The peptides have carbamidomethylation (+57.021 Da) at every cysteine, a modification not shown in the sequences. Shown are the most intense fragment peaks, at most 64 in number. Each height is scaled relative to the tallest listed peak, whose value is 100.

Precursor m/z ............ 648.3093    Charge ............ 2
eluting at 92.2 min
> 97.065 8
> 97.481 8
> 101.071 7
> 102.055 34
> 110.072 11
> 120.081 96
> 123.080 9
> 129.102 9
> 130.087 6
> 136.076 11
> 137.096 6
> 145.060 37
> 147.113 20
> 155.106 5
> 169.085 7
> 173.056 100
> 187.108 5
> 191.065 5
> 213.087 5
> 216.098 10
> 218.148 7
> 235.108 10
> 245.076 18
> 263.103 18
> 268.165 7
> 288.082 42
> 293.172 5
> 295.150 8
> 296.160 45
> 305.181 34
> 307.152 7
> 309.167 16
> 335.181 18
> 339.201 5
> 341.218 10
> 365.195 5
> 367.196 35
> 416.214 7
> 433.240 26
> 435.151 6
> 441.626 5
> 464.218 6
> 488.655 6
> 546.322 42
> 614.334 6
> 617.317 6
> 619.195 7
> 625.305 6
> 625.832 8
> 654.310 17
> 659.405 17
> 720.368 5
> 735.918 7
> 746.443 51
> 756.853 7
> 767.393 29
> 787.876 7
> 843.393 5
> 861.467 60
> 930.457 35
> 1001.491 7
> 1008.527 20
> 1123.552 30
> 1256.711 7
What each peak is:
147.11	y1 +K
218.15	y2 +A
305.18	y3 +S
433.24	y4 +Q
546.32	y5 +L
659.41	y6 +L
746.44	y7 +S
861.47	y8 +D
1008.53	y9 +F
1123.55	y10 +D
173.06	b1 +(carb)-E
288.08	b2 +D
435.15	b3 +F
129.10	y1-H2O
130.09	y1-NH3
416.21	y4-NH3
619.20	b5-H2O
145.06	a1
216.10	internal-QS
235.11	internal-DF-CO
263.10	internal-DF
101.07	Q immonium
102.06	E immonium
120.08	F immonium
Suggested sequence: (carb)-EDFDSLLQSAK, probability 99%
Theoretical neutral mass: 1294.6041 Da | Precursor mass error: -0.0 ppm | Intensity explained: 62% | Bond coverage: 10 of 10 | Source protein: Amino acid transporter heavy chain SLC3A2 (SLC3A2, P08195) | Location: 288-298 | Species: Homo sapiens

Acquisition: Sample source (organism): Homo sapiens. Recorded for this sample: strain: U2OS; extract: His10-SUMO-2 conjugate purification (denaturing). For digestion, trypsin was used. Fragmentation method: HCD.